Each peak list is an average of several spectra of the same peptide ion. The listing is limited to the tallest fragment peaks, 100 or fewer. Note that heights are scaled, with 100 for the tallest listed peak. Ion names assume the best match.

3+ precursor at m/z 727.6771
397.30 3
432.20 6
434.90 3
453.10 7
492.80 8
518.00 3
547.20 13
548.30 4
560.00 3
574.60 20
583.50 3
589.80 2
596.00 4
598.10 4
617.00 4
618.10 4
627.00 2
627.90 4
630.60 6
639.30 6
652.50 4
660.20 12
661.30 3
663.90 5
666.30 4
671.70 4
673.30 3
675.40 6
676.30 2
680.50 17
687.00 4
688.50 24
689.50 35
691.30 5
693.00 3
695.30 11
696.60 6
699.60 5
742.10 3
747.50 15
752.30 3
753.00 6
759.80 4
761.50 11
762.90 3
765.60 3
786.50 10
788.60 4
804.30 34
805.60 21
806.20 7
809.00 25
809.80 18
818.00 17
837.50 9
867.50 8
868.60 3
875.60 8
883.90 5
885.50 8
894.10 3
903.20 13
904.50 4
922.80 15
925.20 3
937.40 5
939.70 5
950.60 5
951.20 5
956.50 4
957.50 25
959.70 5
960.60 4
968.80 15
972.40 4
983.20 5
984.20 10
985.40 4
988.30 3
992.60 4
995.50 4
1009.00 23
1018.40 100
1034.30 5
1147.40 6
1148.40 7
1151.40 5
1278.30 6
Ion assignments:
432.20 → y4
547.20 → y5 +D
660.20 → y6 +I
747.50 → y7 +S
804.30 → y8 +G
903.20 → y9 +V
1034.30 → y10 +M
453.10 → b4
837.50 → b8
984.20 → b9 +F
1147.40 → b10 +Y
574.60 → b10 2+
1278.30 → b11 +M
689.50 → b12 2+ +V
761.50 → b14 2+ +GS
818.00 → b15 2+ +I
875.60 → b16 2+ +D
968.80 → b18 2+ +DA
1018.40 → b19 2+ +V
885.50 → y9-H2O
680.50 → b12-H2O 2+
809.00 → b15-H2O 2+
1009.00 → b19-H2O 2+
548.30 → y5 iso1
661.30 → y6 iso1
Top candidate: HDSLPESAFYMVGSIDDAVK
Confidence: near certain
Bonds covered: 12 of 19
Protein's organism: Schizosaccharomyces pombe
Order not shown by the fragments: H1-L4, P5-A8, D17-A18

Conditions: The analysed material came from Schizosaccharomyces pombe. Ion dissociation was performed by CID. Fragment masses are of low resolution, good to about 0.5 m/z.